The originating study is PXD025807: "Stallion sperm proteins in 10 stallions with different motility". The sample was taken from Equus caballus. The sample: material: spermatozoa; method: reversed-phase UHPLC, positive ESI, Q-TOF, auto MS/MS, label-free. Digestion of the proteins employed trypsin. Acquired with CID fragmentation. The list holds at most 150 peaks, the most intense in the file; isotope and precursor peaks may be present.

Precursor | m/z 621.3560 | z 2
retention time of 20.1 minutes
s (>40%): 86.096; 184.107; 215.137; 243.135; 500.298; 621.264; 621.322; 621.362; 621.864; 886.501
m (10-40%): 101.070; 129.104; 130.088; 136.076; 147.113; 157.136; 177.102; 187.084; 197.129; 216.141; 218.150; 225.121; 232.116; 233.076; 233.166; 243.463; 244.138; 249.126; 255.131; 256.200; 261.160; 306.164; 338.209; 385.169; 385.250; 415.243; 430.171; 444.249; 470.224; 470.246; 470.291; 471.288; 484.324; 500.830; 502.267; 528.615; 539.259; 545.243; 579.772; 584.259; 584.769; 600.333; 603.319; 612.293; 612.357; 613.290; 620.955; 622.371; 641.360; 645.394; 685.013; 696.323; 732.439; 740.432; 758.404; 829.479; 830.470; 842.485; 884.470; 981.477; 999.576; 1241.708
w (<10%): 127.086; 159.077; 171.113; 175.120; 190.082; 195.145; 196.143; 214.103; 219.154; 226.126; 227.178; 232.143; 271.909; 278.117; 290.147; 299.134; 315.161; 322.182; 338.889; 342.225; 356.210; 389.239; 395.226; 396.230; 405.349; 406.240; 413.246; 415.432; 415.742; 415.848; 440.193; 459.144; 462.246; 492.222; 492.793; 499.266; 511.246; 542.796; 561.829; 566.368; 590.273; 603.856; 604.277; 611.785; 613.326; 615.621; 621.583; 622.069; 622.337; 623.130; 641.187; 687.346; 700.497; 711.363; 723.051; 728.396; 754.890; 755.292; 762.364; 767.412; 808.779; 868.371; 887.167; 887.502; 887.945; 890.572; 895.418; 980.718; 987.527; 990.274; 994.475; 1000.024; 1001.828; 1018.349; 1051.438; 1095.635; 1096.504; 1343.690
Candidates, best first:
1) ELLGPSNSLLAK, very high
Mods: none; Molecular formula: C55H96N14O18; Calculated monoisotopic mass: 1240.7027 Da; Cleavages seen: 7 of 11; Order not fixed by the main ion series: E1-L2, P5-S6, S8-L10
Matched peaks: 147.113 = y(1) | 218.150 = y(2) | 645.394 = y(6) | 829.479 = y(8) | 415.243 = y(8) 2+ | 886.501 = y(9) | 999.576 = y(10) | 500.298 = y(10) 2+ | 243.135 = b(2) | 711.363 = b(7) | 130.088 = y(1)-NH3 | 406.240 = y(8)-H2O 2+ | 1095.635 = y(11)-NH3 | 225.121 = b(2)-H2O | 338.209 = b(3)-H2O | 395.226 = b(4)-H2O | 215.137 = a(2) | 612.357 = prec-H2O 2+ | 621.362 = prec 2+ | 1241.708 = prec | 299.134 = int(PSN) | 86.096 = imm(L/I) | 216.141 = a(2) iso1 | 219.154 = y(2) iso1 | 415.742 = y(8) 2+ iso1 | 887.502 = y(9) iso1